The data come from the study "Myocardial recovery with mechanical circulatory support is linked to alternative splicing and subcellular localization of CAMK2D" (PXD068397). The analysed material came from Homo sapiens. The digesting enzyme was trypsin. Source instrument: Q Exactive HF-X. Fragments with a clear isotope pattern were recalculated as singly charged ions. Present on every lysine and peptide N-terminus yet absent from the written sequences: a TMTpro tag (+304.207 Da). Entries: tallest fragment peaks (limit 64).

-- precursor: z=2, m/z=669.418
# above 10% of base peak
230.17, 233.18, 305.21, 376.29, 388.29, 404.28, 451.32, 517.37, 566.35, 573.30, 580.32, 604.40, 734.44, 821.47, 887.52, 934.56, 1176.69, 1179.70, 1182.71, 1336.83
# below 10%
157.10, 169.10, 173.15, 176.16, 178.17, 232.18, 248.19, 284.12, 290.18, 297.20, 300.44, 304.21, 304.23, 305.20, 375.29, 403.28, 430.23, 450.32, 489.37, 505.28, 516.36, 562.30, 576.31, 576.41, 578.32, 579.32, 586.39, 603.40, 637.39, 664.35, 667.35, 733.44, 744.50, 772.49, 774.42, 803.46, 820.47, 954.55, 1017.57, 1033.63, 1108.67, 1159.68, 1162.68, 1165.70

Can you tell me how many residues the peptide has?
The peptide is 7 residues long.

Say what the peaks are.
y1: 451.32
y2: 566.35
y3: 637.39
y4: 734.44
y5: 821.47
y6: 934.56
b1: 404.28
b2: 517.37
b3: 604.40
b5: 772.49
b6: 887.52
y5-H2O: 803.46
b3-H2O: 586.39
a1: 376.29
a2: 489.37
a3: 576.41
a5: 744.50
PA internal: 169.10
PAD internal: 284.12
cleaved tag: 305.21

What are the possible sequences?
VLSPADK (confidence 98%)

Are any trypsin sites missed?
Missed sites: 0.